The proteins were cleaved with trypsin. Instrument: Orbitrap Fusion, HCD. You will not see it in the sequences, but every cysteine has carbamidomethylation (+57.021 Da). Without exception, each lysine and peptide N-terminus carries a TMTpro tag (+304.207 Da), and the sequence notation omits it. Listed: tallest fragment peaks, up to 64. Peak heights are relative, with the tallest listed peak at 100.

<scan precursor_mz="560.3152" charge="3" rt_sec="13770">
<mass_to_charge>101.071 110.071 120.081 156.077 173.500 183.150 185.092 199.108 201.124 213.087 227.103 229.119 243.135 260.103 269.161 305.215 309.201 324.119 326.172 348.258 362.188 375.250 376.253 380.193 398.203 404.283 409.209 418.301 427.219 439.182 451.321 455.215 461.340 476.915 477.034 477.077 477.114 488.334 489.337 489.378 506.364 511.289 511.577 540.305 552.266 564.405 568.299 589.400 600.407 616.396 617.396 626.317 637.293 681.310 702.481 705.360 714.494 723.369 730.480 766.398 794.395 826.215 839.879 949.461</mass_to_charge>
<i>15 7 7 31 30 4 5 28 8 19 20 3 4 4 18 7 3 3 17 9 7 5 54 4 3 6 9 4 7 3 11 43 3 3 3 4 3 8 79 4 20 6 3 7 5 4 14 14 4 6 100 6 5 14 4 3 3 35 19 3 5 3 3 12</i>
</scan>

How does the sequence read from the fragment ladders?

Precursor m/z 560.3152 at 3+ works out to 1677.924 Da neutral mass.

y series (read from the C-terminus; start 19.018, water plus a proton):
y1 156.077: +137.059 = H
y2 269.161: +113.084 = L/I
y3 398.203: +129.042 = E
y4 511.289: +113.086 = L/I
y5 626.317: +115.028 = D
y6 723.369: +97.052 = P
y8 949.461: +226.092 = possibly E + P (order not shown)
Last y -> MH+ (whole peptide): 729.47 = a gap, left open

b series, read from the N-terminus, starting from a proton (1.007):
b1 376.253: +375.246 = A with the terminal +304.21
b2 489.337: +113.084 = L/I
b3 617.396: +128.059 = Q
b4 730.480: +113.084 = L/I

Combined: ALQL{226.092}PDLELH. These steps give only the mass of each gap. Each L may be isoleucine.

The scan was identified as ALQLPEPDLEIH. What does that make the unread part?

PE weighs 226.095, for the gap of 226.092.
The whole peptide comes to 1677.926 Da, against 1677.924 measured.

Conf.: 99%
Fragment matches: 617.40 [b3]; 489.34 [b2]; 376.25 [b1]; 455.22 [int EPDL]; 723.37 [y6]; 156.08 [y1]; 199.11 [int PE-28]; 227.10 [int PE]; 213.09 [int PD]; 730.48 [b4]; 269.16 [y2]; 326.17 [int PDL]; 101.07 [imm(Q)]; 681.31 [int PEPDLE]; 589.40 [a3]; 568.30 [int PDLEI]; 949.46 [y8]; 348.26 [a1]; 201.12 [int DL-28]; 110.07 [imm(H)]; 362.19 [y6^2]; 305.22 [intact tag]; 511.29 [y4]; 626.32 [y5]; 552.27 [int PEPDL]; 185.09 [int PD-28]; 380.19 [y3-18]; 702.48 [a4]; 243.14 [int LE]; 439.18 [int PEPD]; 461.34 [a2]; 705.36 [y6-18]; 398.20 [y3]; 229.12 [int DL]